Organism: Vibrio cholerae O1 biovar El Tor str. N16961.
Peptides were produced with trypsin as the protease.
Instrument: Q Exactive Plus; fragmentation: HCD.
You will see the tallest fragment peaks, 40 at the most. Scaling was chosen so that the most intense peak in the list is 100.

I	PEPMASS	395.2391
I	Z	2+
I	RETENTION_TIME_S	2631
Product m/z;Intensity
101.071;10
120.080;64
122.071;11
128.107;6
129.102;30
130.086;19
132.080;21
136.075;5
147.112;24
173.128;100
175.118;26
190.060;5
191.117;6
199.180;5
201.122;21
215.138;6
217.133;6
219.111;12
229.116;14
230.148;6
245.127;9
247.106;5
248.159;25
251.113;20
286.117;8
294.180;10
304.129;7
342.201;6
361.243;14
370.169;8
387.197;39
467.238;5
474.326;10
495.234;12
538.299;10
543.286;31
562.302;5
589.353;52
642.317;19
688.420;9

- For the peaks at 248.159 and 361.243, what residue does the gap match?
  The observed gap, 113.084, agrees with the residue mass of leucine or isoleucine (L/I), 113.084.

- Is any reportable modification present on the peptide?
  The answer is no.

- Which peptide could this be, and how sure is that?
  {"TVDILTK": "99%"}

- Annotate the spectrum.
  - 129.102: y1-H2O+
- 130.086: y1-NH3+
- 147.112: y1+
- 173.128: a2+
- 201.122: b2+
- 230.148: y2-H2O+
- 248.159: y2+
- 342.201: DIL internal
- 361.243: y3+
- 474.326: y4+
- 589.353: y5+
- 688.420: y6+

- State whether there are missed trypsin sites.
  None.